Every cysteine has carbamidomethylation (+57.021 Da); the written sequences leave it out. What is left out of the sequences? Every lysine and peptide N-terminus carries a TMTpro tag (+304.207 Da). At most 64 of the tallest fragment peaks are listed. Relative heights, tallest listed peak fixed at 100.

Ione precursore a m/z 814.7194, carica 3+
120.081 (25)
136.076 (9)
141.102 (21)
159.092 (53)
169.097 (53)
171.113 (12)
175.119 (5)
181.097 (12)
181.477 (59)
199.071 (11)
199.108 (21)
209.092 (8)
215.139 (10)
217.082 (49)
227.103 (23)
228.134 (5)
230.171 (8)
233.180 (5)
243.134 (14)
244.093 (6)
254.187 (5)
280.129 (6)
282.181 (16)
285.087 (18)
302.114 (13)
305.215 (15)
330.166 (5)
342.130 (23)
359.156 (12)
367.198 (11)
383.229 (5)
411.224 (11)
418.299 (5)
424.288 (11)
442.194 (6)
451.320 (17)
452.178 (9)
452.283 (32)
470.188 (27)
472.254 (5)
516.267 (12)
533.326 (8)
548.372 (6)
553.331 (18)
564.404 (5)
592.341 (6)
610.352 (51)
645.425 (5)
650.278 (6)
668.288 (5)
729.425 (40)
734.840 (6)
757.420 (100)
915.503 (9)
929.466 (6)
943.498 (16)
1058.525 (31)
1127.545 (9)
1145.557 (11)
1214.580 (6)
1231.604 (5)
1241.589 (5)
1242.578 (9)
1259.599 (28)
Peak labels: 120.081 imm F, 141.102 internal PA-CO, 159.092 imm W, 169.097 internal PA, 171.113 internal PT-CO, 181.097 internal PT-H2O, 199.108 internal PT, 209.092 internal PE-H2O, 215.139 internal IE-CO, 217.082 y2-H2O, 227.103 internal PE, 243.134 internal IE, 244.093 internal DQ, 282.181 internal PAI, 302.114 internal WD, 305.215 cleaved tag, 330.166 y3-H2O, 342.130 internal PED, 367.198 internal PTPA, 383.229 internal TPAI, 411.224 internal PAIE, 424.288 a1, 442.194 internal DQPT, 452.283 b1, 470.188 internal PEDQ, 516.267 y5, 553.331 b2, 592.341 b3-H2O, 610.352 b3, 668.288 internal PEDQPT, 729.425 a4, 757.420 b4, 915.503 a5, 943.498 b5, 1058.525 b6, 1127.545 b7-H2O, 1145.557 b7, 1231.604 a8, 1241.589 b8-H2O, 1242.578 b8-NH3, 1259.599 b8
Hits:
  FTGFWDSNPEDQPTPAIES - secure, 99%
Monoisotopic mass: 2441.1348 Da; Mass error: +0.7 ppm; Taxon: Mus musculus; Stretches of unproven order: P9-T14, P15-S19

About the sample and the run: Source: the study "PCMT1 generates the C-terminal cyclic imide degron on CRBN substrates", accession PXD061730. The study covers Homo sapiens and Mus musculus. Sample details: run type: fraction series; material: hippocampus; tmt channels: wild type and Crbn knockout mice (4 each); fraction: 4. Digestion: trypsin. Peptides were fragmented with HCD and the spectra were recorded on Orbitrap Eclipse.